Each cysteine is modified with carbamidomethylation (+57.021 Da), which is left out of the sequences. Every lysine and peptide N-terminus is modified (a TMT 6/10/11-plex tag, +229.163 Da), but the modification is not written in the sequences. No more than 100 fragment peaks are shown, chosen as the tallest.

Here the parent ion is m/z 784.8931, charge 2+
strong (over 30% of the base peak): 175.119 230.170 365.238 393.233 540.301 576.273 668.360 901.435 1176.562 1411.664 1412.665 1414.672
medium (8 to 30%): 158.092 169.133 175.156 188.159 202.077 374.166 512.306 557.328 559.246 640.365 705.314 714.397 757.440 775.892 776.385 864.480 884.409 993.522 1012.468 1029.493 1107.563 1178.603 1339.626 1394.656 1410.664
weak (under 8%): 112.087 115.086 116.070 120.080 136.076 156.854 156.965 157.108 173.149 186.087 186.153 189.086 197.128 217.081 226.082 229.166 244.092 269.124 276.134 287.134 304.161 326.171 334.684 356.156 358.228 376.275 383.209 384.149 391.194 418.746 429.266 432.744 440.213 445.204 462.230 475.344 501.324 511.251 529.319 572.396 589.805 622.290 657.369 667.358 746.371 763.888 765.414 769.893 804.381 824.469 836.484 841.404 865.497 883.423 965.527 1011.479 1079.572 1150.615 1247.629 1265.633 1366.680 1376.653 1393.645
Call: YFQPVENASER
Posterior probability: 0.90
Other candidates: nothing close
Modifications: only the fixed ones; Mass error: -7.5 ppm; Intensity explained: 68%; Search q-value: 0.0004; Precursor neutral mass: 1567.772 Da; Termini: one end was not made by the enzyme
Fragment assignments: 112.09 R-NH3 immonium, 120.08 F immonium, 136.08 Y immonium, 157.11 y1-H2O, 158.09 y1-NH3, 169.13 int. PV-CO, 175.12 y1, 186.09 int. NA, 189.09 int. SE-CO, 197.13 int. PV, 217.08 int. SE, 226.08 int. EN-H2O, 230.17 cleaved tag, 244.09 int. EN, 276.13 int. FQ, 287.13 y2-NH3, 304.16 y2, 326.17 int. PVE, 365.24 a1, 374.17 y3-NH3, 391.19 y3, 393.23 b1, 440.21 int. PVEN, 445.20 y4-NH3, 462.23 y4, 511.25 int. PVENA, 512.31 a2, 540.30 b2, 559.25 y5-NH3, 576.27 y5, 640.37 a3, 668.36 b3, 705.31 y6, 765.41 b4, 775.89 precursor-H2O²⁺, 776.39 precursor-NH3²⁺, 804.38 y7, 836.48 a5, 864.48 b5, 883.42 y8-H2O, 884.41 y8-NH3, 901.44 y8, 965.53 a6, 993.52 b6, 1011.48 y9-H2O, 1012.47 y9-NH3, 1029.49 y9, 1079.57 a7, 1107.56 b7, 1176.56 y10, 1178.60 b8, 1247.63 b9-H2O, 1265.63 b9

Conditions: The sample was prepared from Chryseobacterium sp. P567. Sample conditions: strain: WX1; material: cells; time: 24 h; medium: doxycycline degradation medium. Digested with trypsin. Acquisition: HCD on Orbitrap Exploris 480.